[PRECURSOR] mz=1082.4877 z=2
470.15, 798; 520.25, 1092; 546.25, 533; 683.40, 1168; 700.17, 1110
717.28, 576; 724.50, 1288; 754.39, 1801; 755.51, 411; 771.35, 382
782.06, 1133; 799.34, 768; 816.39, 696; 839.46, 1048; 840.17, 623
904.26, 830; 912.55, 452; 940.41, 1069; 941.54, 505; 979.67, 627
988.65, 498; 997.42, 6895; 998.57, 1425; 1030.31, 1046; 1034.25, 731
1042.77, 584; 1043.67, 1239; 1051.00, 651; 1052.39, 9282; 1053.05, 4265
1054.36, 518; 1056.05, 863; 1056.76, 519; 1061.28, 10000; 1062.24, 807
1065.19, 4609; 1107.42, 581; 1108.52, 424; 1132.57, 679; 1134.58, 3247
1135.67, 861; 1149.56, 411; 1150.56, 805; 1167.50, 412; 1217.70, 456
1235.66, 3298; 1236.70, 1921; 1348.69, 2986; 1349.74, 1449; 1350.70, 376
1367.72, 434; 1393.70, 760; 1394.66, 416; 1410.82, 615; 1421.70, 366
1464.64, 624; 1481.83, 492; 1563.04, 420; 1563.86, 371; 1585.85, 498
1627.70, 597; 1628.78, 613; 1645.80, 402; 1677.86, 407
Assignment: (carb)-QWEDDVLTHGWAYGTGGTK
Est. probability: 40%
Other contenders: something else [60%]
Neutral mass: 2162.961 Da
Annotated peaks: 520.25 = y_6 | 683.40 = y_7 | 754.39 = y_8 | 940.41 = y_9 | 997.42 = y_10 | 1134.58 = y_11 | 1235.66 = y_12 | 1348.69 = y_13 | 724.50 = y_14 2+ | 782.06 = y_15 2+ | 1677.86 = y_16 | 839.46 = y_16 2+ | 904.26 = y_17 2+ | 717.28 = b_5 | 816.39 = b_6 | 1030.31 = b_8 | 1167.50 = b_9 | 1217.70 = y_12-H2O | 470.15 = b_3-NH3 | 700.17 = b_5-NH3 | 799.34 = b_6-NH3 | 1149.56 = b_9-H2O | 1150.56 = b_9-NH3 | 1393.70 = b_11-NH3 | 1464.64 = b_12-NH3 | 1627.70 = b_13-NH3 | 755.51 = y_8 iso1 | 941.54 = y_9 iso1 | 998.57 = y_10 iso1 | 1135.67 = y_11 iso1 | 1236.70 = y_12 iso1 | 1349.74 = y_13 iso1 | 1394.66 = b_11-NH3 iso1 | 1628.78 = b_13-NH3 iso1

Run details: The sample derives from Bacillus subtilis subsp. subtilis str. 168. Sample conditions: strain: 168 trp+; material: cells; extract: Lys-C digest; method: LTQ Orbitrap Elite, CID. Precursors were fragmented using CID. Fragment tolerance: 0.5 m/z.